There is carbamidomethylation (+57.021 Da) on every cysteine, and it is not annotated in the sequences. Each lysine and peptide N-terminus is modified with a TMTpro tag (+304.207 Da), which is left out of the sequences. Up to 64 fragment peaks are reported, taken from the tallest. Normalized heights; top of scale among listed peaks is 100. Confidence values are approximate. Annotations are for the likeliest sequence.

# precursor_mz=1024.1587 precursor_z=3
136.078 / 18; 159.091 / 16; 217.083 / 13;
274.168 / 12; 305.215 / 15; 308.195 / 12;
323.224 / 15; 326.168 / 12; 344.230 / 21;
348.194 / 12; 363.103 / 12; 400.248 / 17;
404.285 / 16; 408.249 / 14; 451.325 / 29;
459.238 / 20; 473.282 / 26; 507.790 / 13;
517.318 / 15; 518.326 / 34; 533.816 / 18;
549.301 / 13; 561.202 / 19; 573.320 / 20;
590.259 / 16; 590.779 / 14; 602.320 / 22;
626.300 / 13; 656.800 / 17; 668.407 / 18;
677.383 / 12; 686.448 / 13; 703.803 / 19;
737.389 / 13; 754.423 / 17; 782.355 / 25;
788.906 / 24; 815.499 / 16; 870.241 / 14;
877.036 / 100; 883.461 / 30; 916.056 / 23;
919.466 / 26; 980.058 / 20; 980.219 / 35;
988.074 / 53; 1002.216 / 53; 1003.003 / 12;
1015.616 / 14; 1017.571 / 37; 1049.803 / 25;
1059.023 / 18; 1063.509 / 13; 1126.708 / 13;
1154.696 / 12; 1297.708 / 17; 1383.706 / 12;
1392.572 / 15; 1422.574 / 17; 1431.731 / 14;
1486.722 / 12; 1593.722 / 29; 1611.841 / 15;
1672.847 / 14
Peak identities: 451.33 y1 +K, 754.42 y4 +SSE, 883.46 y5 +E, 404.29 b1 +V, 518.33 b2 +N, 815.50 b5 +PVT, 1015.62 b7 +SL, 737.39 y4-NH3, 136.08 immonium Y, 305.22 tag ion
Ranked matches: {"VNPVTSLSENYTCSDSEESSEK": "90%"}
Monoisotopic mass: 3069.4582 Da; Organism: Homo sapiens; Precursor neutral mass: 3069.454 Da; Residues the ladder does not order: P3-T5, S6-L7, S8-E17, S19-E21

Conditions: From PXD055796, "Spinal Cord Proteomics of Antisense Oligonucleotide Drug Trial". Organism(s): Homo sapiens. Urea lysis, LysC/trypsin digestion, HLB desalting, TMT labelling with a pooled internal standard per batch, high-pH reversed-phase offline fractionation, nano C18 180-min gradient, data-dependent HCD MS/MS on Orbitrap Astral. Digest: trypsin. The mass spectrometer used was Orbitrap Astral, with HCD as the fragmentation method.